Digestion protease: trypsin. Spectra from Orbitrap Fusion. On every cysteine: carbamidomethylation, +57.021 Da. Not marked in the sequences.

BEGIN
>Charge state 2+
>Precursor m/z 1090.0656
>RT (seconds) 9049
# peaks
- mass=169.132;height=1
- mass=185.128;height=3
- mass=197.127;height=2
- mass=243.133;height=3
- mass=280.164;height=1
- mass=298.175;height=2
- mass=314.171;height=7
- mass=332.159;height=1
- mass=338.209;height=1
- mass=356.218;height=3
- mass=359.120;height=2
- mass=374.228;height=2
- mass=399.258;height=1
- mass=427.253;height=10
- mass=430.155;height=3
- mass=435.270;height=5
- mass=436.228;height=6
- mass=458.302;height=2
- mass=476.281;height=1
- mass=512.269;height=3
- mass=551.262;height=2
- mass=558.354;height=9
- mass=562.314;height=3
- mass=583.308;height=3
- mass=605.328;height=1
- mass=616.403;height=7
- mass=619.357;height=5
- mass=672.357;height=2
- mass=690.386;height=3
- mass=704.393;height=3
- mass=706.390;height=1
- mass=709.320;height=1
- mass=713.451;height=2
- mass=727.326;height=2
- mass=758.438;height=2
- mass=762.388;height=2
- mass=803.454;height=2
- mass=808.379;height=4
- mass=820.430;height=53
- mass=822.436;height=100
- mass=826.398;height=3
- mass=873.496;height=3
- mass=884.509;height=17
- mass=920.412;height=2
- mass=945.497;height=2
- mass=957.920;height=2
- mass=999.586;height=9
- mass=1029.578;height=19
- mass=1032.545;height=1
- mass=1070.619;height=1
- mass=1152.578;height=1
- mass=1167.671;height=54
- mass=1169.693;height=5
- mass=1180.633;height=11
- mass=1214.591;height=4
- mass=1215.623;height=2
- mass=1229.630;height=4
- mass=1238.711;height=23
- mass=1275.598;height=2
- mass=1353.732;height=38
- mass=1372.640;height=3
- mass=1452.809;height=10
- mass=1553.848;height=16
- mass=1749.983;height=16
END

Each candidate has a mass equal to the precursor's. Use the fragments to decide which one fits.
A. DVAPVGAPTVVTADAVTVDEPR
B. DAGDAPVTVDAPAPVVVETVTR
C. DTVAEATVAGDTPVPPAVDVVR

It's B: DAGDAPVTVDAPAPVVVETVTR. Matched b and y ions stand at 1 for A, 17 for B and 1 for C.

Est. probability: 99%
Matched peaks: [(169.132, "internal-PV-28"), (197.127, "internal-PV"), (280.164, "internal-PVT-18"), (298.175, "internal-PVT"), (359.120, "b4"), (427.253, "internal-VVVE"), (430.155, "b5"), (476.281, "y4"), (512.269, "internal-PVTVD"), (583.308, "internal-PVTVDA"), (605.328, "y5"), (704.393, "y6"), (709.320, "b8-18"), (727.326, "b8"), (803.454, "y7"), (808.379, "b9-18"), (826.398, "b9"), (884.509, "y8-18"), (999.586, "y9"), (1032.545, "y21^2"), (1070.619, "y10"), (1167.671, "y11"), (1238.711, "y12"), (1353.732, "y13"), (1452.809, "y14"), (1553.848, "y15"), (1749.983, "y17")]